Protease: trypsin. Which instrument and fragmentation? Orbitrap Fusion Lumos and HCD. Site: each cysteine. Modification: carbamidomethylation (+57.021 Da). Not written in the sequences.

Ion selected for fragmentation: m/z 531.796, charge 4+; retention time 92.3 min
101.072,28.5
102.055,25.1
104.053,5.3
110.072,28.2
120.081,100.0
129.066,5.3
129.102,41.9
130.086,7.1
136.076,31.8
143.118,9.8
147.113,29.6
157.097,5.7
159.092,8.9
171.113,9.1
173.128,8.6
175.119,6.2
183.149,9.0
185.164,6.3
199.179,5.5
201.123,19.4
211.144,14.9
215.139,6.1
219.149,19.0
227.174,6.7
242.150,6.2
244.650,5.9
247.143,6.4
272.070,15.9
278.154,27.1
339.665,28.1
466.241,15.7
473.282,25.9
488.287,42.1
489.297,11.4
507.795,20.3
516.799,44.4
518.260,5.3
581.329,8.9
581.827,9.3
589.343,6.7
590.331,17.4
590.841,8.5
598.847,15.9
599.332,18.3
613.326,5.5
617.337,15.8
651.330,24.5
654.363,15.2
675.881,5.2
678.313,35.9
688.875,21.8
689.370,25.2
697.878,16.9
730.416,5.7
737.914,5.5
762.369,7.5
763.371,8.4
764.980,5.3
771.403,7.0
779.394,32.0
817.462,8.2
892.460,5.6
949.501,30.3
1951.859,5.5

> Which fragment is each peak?
101.072  imm Q
102.055  imm E
104.053  imm M
110.072  imm H
120.081  imm F
129.102  y1-H2O
130.086  y1-NH3
147.113  y1
173.128  internal-LS-CO
175.119  b3-H2O²⁺
183.149  internal-PL-CO
199.179  internal-LL-CO
201.123  internal-LS
211.144  internal-PL
227.174  internal-LL
244.650  y4²⁺
278.154  y2
466.241  internal-LHQS
473.282  b8²⁺
488.287  y4
507.795  b9-H2O²⁺
516.799  b9²⁺
581.329  b10-H2O²⁺
581.827  b10-NH3²⁺
590.331  b10²⁺
599.332  y5-H2O
617.337  y5
654.363  b11²⁺
688.875  b12-H2O²⁺
689.370  b12-NH3²⁺
697.878  b12²⁺
730.416  y6
779.394  y13²⁺
817.462  y7

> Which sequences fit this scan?
RPLSLLHQSFQSLEPIMK
ID confidence: secure, 99%
Alternatives: -

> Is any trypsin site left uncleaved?
Zero.

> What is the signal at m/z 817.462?
It is y7 at m/z 817.462: the last 7 residues (SLEPIMK), charge 1+.